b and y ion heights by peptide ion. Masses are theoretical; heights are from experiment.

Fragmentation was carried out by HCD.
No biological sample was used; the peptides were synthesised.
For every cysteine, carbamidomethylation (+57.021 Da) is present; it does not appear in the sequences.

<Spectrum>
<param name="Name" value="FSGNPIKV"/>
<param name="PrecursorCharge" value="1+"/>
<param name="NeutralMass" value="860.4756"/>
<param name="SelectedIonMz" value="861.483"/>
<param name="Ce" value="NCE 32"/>
<mz_array>235.108 246.181 292.129 359.265 406.172 456.318 503.225 616.309 627.382 714.414 744.404</mz_array>
<intensity_array>18 83 4 7 75 100 50 40 11 10 14</intensity_array>
<assignment>"b2" "y2" "b3" "y3" "b4" "y4" "b5" "b6" "y6" "y7" "b7"</assignment>
</Spectrum>

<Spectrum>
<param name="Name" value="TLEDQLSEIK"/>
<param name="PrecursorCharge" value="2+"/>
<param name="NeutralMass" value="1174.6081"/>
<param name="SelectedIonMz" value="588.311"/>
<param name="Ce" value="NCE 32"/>
<mz_array>147.113 215.139 260.197 344.182 389.239 459.209 476.271 537.787 587.267 589.356 717.414 832.441 961.484 1074.568</mz_array>
<intensity_array>11 64 15 6 6 2 26 3 1 14 14 36 100 4</intensity_array>
<assignment>"y1" "b2" "y2" "b3" "y3" "b4" "y4" "y9^2" "b5" "y5" "y6" "y7" "y8" "y9"</assignment>
</Spectrum>

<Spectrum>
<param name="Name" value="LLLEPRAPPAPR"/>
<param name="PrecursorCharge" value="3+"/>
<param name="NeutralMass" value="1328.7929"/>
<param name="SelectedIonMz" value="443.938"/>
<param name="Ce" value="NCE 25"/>
<mz_array>227.175 431.256 495.778 552.320 608.862</mz_array>
<intensity_array>9 24 8 100 26</intensity_array>
<assignment>"b2" "y8^2" "y9^2" "y10^2" "y11^2"</assignment>
</Spectrum>

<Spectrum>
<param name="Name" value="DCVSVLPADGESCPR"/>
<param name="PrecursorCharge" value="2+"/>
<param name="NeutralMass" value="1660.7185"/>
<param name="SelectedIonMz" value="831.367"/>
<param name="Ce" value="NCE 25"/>
<mz_array>272.172 276.065 375.133 432.202 462.165 494.711 519.234 551.253 561.234 674.318 705.298 820.325 891.362 988.415 1101.499 1200.568 1287.600</mz_array>
<intensity_array>2 13 11 1 6 3 2 3 7 11 6 3 3 100 29 4 9</intensity_array>
<assignment>"y2" "b2" "b3" "y3" "b4" "y9^2" "y4" "y10^2" "b5" "b6" "y6" "y7" "y8" "y9" "y10" "y11" "y12"</assignment>
</Spectrum>

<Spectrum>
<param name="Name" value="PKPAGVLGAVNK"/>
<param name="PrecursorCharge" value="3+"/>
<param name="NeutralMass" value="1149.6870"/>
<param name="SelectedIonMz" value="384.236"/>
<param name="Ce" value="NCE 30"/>
<mz_array>147.113 216.134 226.155 261.156 275.671 301.187 360.224 394.245 431.261 451.266 463.277 488.283 550.335 601.367 757.457 791.477 828.494</mz_array>
<intensity_array>10 2 22 54 3 6 21 2 15 7 1 100 32 27 1 1 1</intensity_array>
<assignment>"y1" "y4^2" "b2" "y2" "b6^2" "y6^2" "y3" "b4" "y4" "b5" "y10^2" "y5" "b6" "y6" "y8" "b9" "y9"</assignment>
</Spectrum>

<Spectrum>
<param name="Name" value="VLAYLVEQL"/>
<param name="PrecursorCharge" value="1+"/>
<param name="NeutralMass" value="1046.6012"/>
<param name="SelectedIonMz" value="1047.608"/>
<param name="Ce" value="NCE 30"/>
<mz_array>132.102 213.160 260.160 284.197 389.203 447.260 488.271 560.344 601.356 659.413 788.455</mz_array>
<intensity_array>2 40 17 71 9 100 4 64 4 18 6</intensity_array>
<assignment>"y1" "b2" "y2" "b3" "y3" "b4" "y4" "b5" "y5" "b6" "b7"</assignment>
</Spectrum>

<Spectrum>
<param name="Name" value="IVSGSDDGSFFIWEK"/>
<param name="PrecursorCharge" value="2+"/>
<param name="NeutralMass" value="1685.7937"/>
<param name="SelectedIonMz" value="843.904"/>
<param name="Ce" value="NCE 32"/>
<mz_array>147.113 213.160 276.155 300.192 357.213 462.235 575.319 674.299 722.387 737.828 787.362 869.456 956.488 965.421 1013.509 1112.490 1128.536 1225.573 1243.563 1330.595 1387.616 1474.649 1573.717</mz_array>
<intensity_array>18 79 27 11 2 100 41 2 33 2 1 19 11 2 36 4 21 2 17 13 19 70 4</intensity_array>
<assignment>"y1" "b2" "y2" "b3" "b4" "y3" "y4" "b7" "y5" "y13^2" "y14^2" "y6" "y7" "b10" "y8" "b11" "y9" "b12" "y10" "y11" "y12" "y13" "y14"</assignment>
</Spectrum>